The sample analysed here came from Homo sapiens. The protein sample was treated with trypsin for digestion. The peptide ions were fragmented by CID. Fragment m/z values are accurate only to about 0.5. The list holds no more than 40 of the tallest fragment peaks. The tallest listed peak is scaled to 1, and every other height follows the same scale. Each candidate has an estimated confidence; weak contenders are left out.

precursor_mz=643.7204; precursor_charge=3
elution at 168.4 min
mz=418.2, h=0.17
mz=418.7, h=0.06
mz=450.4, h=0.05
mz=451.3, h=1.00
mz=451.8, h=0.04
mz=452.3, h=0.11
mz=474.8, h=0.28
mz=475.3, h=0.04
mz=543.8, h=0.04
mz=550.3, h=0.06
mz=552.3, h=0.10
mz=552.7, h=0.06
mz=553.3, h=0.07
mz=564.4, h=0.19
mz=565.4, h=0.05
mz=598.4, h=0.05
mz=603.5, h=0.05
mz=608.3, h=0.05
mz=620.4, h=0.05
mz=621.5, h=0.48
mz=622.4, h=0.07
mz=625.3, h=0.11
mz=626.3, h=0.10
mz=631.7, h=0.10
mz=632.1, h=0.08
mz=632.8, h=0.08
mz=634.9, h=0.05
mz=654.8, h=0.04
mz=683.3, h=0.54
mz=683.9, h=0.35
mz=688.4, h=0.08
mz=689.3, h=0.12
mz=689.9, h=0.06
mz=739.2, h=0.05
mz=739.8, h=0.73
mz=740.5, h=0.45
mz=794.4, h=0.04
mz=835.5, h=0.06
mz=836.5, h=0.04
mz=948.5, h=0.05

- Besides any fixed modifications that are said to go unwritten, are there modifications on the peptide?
  Yes, a TMTpro tag on the N-terminus, carbamidomethylation on C7 and a TMTpro tag on K12.

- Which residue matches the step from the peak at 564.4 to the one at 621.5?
  A difference of 57.1 is observed; it matches glycine (G), residue mass 57.0.

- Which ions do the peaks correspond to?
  [(451.3, "y1"), (564.4, "y2"), (621.5, "y3"), (688.4, "b4"), (835.5, "b5"), (418.2, "b5 2+"), (948.5, "b6"), (474.8, "b6 2+"), (598.4, "b8 2+"), (654.8, "b9 2+"), (683.3, "b10 2+"), (739.8, "b11 2+"), (603.5, "y3-H2O"), (565.4, "y2 iso1"), (622.4, "y3 iso1"), (836.5, "b5 iso1")]

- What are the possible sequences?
  1. [TMTpro]-AAQLFLC[Carbamidomethyl]SLGLK[TMTpro] - 0.99

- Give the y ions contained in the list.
  y1, y2 and y3.